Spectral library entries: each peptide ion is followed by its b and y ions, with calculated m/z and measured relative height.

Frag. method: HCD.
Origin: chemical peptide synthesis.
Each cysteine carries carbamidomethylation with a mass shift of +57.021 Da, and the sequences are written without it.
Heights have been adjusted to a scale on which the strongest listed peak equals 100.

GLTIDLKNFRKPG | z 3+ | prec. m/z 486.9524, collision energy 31
171.113 18 b2
173.092 17 y2
272.160 8 b3
301.187 3 y3
359.703 3 y6 2+
423.751 9 y7 2+
457.288 2 y4
480.293 33 y8 2+
537.806 60 y9 2+
594.348 34 y10 2+
604.357 5 y5
644.872 100 y11 2+
718.399 18 y6
846.494 8 y7
959.578 2 y8
1074.605 7 y9

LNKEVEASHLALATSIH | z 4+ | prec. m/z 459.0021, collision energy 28
156.077 100 y1
228.134 9 b2
229.124 7 y4 2+
264.642 2 y5 2+
269.161 15 y2
292.674 2 b5 2+
321.184 2 y6 2+
336.842 4 b9 3+
356.193 25 y3
357.195 6 b6 2+
374.536 6 b10 3+
398.216 8 b11 3+
450.245 4 y13 3+
457.241 44 y4
459.589 2 b13 3+
481.775 10 y9 2+
485.272 11 b4
504.759 39 b9 2+
525.291 5 y10 2+
528.278 33 y5
535.958 10 y15 3+
560.809 14 y11 2+
561.301 27 b10 2+
573.972 35 y16 3+
584.340 6 b5
596.820 55 b11 2+
625.330 13 y12 2+
641.362 18 y6
653.362 14 b12 2+
674.865 9 y13 2+
688.880 4 b13 2+
712.399 21 y7
739.386 10 y14 2+
825.483 6 y8
871.452 2 b8
1008.511 1 b9
1192.632 1 b11

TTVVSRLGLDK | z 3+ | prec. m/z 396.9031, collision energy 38
147.113 100 y1
203.103 54 b2
262.140 70 y2
375.224 9 y3
394.735 24 y7 2+
432.245 21 y4
444.269 63 y8 2+
493.803 14 y9 2+
545.329 19 y5
701.430 6 y6
788.462 90 y7
887.531 77 y8
986.599 4 y9

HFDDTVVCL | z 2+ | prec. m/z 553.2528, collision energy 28
132.102 14 y1
285.135 10 b2
292.133 100 y2
358.156 3 b6 2+
391.201 11 y3
400.162 3 b3
407.690 5 b7 2+
515.188 7 b4
616.236 22 b5
715.305 84 b6
814.373 89 b7
974.404 11 b8

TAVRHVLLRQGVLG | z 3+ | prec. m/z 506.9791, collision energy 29
173.092 3 b2
189.123 17 y2
283.164 2 b5 2+
332.698 7 b6 2+
389.240 4 b7 2+
428.262 1 b4
523.833 2 b9 2+
565.320 9 b5
616.373 26 b11 2+
624.388 1 y11 2+
629.373 2 y6
664.389 3 b6
665.907 100 b12 2+
673.923 9 y12 2+
709.441 4 y13 2+
722.449 8 b13 2+
742.457 6 y7
855.541 6 y8

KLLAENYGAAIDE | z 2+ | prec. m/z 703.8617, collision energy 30
148.060 27 y1
263.087 100 y2
355.270 6 b3
376.171 11 y3
426.307 8 b4
445.243 10 b8 2+
447.209 4 y4
480.761 13 b9 2+
516.280 5 b10 2+
555.350 7 b5
669.393 6 b6
832.456 9 b7
889.478 17 b8
960.515 49 b9
1031.552 100 b10
1144.636 28 b11
1259.663 8 b12

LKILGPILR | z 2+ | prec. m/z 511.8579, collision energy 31
175.119 7 y1
242.186 44 b2
355.270 29 b3
455.316 27 y8 2+
468.354 7 b4
498.340 12 y4
525.376 3 b5
555.361 52 y5
668.445 72 y6
781.529 100 y7
909.624 2 y8

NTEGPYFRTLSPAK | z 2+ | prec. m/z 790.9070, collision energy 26
147.113 25 y1
216.098 29 b2
218.150 5 y2
315.203 79 y3
345.140 5 b3
402.162 6 b4
402.235 31 y4
515.319 2 y5
590.330 15 y10 2+
616.366 2 y6
618.840 100 y11 2+
633.809 2 b11 2+
682.336 5 b12 2+
683.362 38 y12 2+
717.854 9 b13 2+
733.886 17 y13 2+
772.468 11 y7
919.536 7 y8
965.448 4 b8
1236.674 21 y11
1266.611 49 b11
1365.716 10 y12
1434.701 13 b13

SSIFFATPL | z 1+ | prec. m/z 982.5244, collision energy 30
229.155 100 y2
288.155 68 b3
330.202 40 y3
435.224 47 b4
582.292 19 b5
653.329 10 b6
754.377 13 b7

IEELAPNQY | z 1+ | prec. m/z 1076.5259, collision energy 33
182.081 2 y1
243.134 17 b2
310.140 27 y2
372.177 35 b3
424.183 15 y3
485.261 6 b4
521.235 100 y4
556.298 3 b5
592.273 16 y5

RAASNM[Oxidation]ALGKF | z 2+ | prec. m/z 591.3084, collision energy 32
166.086 7 y1
228.146 1 b2
294.181 37 y2
324.150 64 b6 2+
351.203 38 y3
359.669 15 b7 2+
386.215 2 b4
416.211 1 b8 2+
444.721 2 b9 2+
464.287 10 y4
500.258 27 b5
508.769 5 b10 2+
535.324 4 y5
647.293 27 b6
718.330 73 b7
831.414 100 b8
888.436 77 b9
1016.531 2 b10
1025.508 1 y10

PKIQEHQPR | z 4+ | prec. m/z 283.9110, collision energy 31
136.589 10 y2 2+
175.119 72 y1
226.155 15 b2
245.138 6 b6 3+
269.148 6 y4 2+
272.172 100 y2
339.239 3 b3
400.230 21 y3
454.241 3 y7 2+
467.298 1 b4
537.289 6 y4
596.340 1 b5
666.332 3 y5
794.390 1 y6

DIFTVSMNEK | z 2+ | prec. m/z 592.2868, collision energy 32
147.113 7 y1
229.118 74 b2
276.155 7 y2
354.173 2 y6 2+
376.187 8 b3
390.198 26 y3
477.234 6 b4
478.231 2 y8 2+
521.239 22 y4
608.271 100 y5
707.339 80 y6
808.387 89 y7
955.455 93 y8

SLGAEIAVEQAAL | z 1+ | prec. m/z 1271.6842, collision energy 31
201.123 7 b2
258.145 24 b3
329.182 22 b4
402.235 9 y4
458.225 80 b5
571.309 55 b6
642.346 100 b7
741.414 56 b8
870.457 33 b9
1069.552 48 b11
1140.589 11 b12